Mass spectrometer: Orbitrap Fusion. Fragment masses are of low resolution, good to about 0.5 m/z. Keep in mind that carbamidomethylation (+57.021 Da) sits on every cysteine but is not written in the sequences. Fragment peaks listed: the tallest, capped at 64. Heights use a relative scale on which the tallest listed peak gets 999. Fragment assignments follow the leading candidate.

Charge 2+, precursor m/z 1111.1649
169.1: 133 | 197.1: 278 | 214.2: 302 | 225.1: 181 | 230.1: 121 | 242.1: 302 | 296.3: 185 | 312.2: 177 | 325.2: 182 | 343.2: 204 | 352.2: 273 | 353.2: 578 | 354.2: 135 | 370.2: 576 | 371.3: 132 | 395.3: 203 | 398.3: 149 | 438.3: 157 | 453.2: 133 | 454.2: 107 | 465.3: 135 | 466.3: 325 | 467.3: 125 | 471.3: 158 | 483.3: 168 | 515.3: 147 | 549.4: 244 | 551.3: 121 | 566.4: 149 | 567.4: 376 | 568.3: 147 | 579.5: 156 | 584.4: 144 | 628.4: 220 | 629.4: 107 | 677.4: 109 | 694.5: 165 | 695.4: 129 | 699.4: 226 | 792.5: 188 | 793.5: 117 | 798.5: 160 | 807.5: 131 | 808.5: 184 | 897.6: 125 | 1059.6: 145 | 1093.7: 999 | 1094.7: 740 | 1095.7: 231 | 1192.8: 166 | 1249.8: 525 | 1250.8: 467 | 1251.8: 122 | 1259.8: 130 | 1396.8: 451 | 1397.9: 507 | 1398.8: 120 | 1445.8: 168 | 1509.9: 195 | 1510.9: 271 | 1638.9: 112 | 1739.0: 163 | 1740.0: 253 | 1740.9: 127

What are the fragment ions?
515.3 y4
628.4 y5
699.4 y6
798.5 y7
897.6 y8
1093.7 y10
1192.8 y11
1249.8 y12
1396.8 y13
1509.9 y14
1739.0 y16
242.1 b2
370.2 b3
483.3 b4
584.4 b5
225.1 b2-NH3
352.2 b3-H2O
353.2 b3-NH3
465.3 b4-H2O
466.3 b4-NH3
566.4 b5-H2O
567.4 b5-NH3
694.5 b6-H2O
807.5 b7-H2O
808.5 b7-NH3
214.2 a2
354.2 b3-NH3 isotope
371.3 b3 isotope
467.3 b4-NH3 isotope
568.3 b5-NH3 isotope
629.4 y5 isotope
1094.7 y10 isotope
1250.8 y12 isotope

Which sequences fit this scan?
- QIQITQLFGVPVVVALNVFK[+8.0142], probability 99%

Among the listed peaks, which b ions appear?
b2, b3, b4 and b5.

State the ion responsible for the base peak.
m/z 1093.7 is due to y10, that is, the last 10 residues (PVVVALNVFK), charge 1+.